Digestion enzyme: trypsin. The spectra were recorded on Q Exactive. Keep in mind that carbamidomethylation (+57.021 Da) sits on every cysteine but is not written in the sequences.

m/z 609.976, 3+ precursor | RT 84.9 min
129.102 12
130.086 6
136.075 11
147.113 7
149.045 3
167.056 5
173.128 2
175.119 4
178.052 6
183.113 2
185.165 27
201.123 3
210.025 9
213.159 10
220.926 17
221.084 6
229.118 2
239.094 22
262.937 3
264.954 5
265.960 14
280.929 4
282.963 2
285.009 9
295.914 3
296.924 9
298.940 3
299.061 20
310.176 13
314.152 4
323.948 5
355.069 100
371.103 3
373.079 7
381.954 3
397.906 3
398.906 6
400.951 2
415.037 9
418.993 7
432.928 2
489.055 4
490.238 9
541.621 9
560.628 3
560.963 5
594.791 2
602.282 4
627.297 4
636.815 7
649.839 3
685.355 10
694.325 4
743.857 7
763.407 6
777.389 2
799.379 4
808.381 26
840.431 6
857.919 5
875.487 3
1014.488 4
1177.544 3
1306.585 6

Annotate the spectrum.
- 147.113: y1 +K
- 310.176: y2 +Y
- 602.282: y4 +YE
- 636.815: y10(2+)
- 694.325: y11(2+) +D
- 743.857: y12(2+) +V
- 808.381: y13(2+) +E
- 857.919: y14(2+) +V
- 213.159: b2 +LV
- 129.102: y1-H2O
- 130.086: y1-NH3
- 799.379: y13-H2O(2+)
- 185.165: a2
- 136.075: imm Y

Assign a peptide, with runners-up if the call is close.
LVEVDSGRQIEYEYK [0.99]